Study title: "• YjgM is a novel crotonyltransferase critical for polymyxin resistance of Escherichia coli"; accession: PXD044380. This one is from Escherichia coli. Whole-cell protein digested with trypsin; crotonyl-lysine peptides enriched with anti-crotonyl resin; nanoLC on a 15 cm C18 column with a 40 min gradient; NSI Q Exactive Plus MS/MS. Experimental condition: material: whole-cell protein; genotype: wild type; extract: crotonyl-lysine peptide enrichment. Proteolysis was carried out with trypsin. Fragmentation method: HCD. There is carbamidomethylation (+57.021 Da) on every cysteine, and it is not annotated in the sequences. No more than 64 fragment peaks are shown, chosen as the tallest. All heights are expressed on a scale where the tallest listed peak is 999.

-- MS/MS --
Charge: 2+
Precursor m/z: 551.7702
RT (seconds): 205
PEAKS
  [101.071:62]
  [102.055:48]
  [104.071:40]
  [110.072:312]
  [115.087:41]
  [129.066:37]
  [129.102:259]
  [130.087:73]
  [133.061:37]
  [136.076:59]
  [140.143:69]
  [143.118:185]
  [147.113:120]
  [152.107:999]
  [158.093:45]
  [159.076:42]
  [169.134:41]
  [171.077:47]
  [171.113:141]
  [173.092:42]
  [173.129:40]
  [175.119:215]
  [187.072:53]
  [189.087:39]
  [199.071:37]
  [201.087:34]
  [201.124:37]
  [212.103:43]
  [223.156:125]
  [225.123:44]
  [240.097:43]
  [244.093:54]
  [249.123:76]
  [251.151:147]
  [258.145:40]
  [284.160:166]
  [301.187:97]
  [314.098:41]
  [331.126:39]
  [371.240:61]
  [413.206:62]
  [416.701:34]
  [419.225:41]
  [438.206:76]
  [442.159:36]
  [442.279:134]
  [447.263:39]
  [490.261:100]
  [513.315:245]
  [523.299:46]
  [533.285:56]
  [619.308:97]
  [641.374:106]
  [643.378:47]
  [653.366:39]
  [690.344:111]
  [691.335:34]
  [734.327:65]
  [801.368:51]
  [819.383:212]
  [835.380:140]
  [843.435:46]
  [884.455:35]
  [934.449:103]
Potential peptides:
1. SK(+68.03)EAEAGNTK, probability 0.90
PTMs: crotonylation on K2
Formula: C45H75N13O19
Error: -4.0 ppm
Matched intensity: 22%
Cleavages seen: 6 of 9
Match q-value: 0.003
Precursor neutral mass: 1101.526 Da
Cleavage: one end was not made by the enzyme
Matched peaks:
- 147.113: y1
- 419.225: y4
- 490.261: y5
- 619.308: y6
- 690.344: y7
- 819.383: y8
- 284.160: b2
- 413.206: b3
- 129.102: y1-H2O
- 130.087: y1-NH3
- 801.368: y8-H2O
- 102.055: imm(E)